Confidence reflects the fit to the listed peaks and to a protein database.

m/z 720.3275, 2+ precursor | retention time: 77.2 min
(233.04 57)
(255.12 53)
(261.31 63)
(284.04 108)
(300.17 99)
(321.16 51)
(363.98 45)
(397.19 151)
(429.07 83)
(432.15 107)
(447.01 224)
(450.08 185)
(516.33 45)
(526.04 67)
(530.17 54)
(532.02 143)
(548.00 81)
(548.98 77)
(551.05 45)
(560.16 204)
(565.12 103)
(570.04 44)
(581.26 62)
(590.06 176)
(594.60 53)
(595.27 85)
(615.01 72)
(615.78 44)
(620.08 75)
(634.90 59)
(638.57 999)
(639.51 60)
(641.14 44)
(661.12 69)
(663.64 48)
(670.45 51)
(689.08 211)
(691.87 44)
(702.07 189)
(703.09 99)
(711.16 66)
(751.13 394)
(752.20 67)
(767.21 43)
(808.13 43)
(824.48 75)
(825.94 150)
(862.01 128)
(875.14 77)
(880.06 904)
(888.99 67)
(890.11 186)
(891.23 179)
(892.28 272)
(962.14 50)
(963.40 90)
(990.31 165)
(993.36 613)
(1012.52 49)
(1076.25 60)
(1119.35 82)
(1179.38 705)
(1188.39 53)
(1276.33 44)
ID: YPWLEWDESSK, probability 99%
PTMs: none | Error: -0.0 ppm | Matched intensity: 61% | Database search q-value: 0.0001 | Precursor neutral mass: 1438.640 Da | Residues whose order the peaks leave open: S9-K11
Assignments:
(233.04 57) = a2
(255.12 53) = ?
(261.31 63) = ?
(284.04 108) = ?
(300.17 99) = ?
(321.16 51) = y3
(363.98 45) = ?
(397.19 151) = ?
(429.07 83) = b3-H2O
(432.15 107) = ?
(447.01 224) = b3
(450.08 185) = y4
(516.33 45) = ?
(526.04 67) = ?
(530.17 54) = ?
(532.02 143) = ?
(548.00 81) = y5-NH3
(548.98 77) = ?
(551.05 45) = ?
(560.16 204) = b4
(565.12 103) = y5
(570.04 44) = ?
(581.26 62) = ?
(590.06 176) = y9++
(594.60 53) = ?
(595.27 85) = ?
(615.01 72) = ?
(615.78 44) = ?
(620.08 75) = ?
(634.90 59) = ?
(638.57 999) = y10++
(639.51 60) = ?
(641.14 44) = ?
(661.12 69) = ?
(663.64 48) = ?
(670.45 51) = ?
(689.08 211) = b5
(691.87 44) = ?
(702.07 189) = ?
(703.09 99) = ?
(711.16 66) = prec-H2O++
(751.13 394) = y6
(752.20 67) = y6 isotope
(767.21 43) = ?
(808.13 43) = ?
(824.48 75) = ?
(825.94 150) = ?
(862.01 128) = ?
(875.14 77) = b6
(880.06 904) = y7
(888.99 67) = ?
(890.11 186) = ?
(891.23 179) = ?
(892.28 272) = ?
(962.14 50) = ?
(963.40 90) = ?
(990.31 165) = b7
(993.36 613) = y8
(1012.52 49) = ?
(1076.25 60) = ?
(1119.35 82) = b8
(1179.38 705) = y9
(1188.39 53) = b9-H2O
(1276.33 44) = ?

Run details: Cleavage enzyme: trypsin. These are CID spectra acquired on Orbitrap Fusion Lumos. The fragment scans are low resolution (about ±0.5 m/z).